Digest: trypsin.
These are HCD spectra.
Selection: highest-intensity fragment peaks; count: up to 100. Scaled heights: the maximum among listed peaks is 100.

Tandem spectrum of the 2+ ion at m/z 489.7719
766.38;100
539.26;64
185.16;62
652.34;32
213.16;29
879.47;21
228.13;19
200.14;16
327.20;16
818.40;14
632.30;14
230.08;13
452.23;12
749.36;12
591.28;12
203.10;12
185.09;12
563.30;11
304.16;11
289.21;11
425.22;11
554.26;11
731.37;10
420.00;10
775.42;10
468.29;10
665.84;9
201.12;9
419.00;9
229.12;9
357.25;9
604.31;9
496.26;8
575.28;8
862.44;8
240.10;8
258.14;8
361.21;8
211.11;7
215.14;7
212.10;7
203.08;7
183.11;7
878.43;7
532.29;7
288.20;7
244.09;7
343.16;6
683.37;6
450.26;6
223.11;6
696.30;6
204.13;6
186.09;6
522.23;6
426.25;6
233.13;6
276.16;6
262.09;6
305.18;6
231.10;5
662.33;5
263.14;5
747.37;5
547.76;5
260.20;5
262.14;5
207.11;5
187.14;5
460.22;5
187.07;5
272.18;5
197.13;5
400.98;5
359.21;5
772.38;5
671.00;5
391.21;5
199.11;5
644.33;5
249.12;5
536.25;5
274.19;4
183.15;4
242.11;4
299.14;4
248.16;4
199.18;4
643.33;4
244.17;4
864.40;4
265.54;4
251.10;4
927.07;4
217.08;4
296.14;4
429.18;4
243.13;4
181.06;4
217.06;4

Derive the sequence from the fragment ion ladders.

Precursor at m/z 489.7719 and 2+, hence neutral mass 977.529 Da.

Take water plus a proton (19.018) as the start and read the y series from the C-terminus:
y? 452.23: +433.21 = a gap (residues unknown)
y? 539.26: +87.03 = S
y? 652.34: +113.08 = L/I
y? 766.38: +114.04 = N
y? 879.47: +113.09 = L/I
The whole peptide (MH+) lies 99.07 above the last y ion, matching V

With a proton (1.007) as the starting point, the b ladder from the N-terminus reads:
b2 213.16: +212.15 = perhaps L/I + V (order unknown)
b3 327.20: +114.04 = N

Result: VLNLS<433.21>, incomplete where a mass is shown. Any L could be I.

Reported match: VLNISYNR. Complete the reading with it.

YNR weighs 433.207, for the gap of 433.21.
Its calculated mass is 977.529 Da, and the precursor gives 977.529.

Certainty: high
Ions assigned: 185.16 a2 | 213.16 b2 | 327.20 b3 | 452.23 y3 | 522.23 y4-17 | 539.26 y4 | 652.34 y5 | 749.36 y6-17 | 766.38 y6 | 862.44 y7-17 | 879.47 y7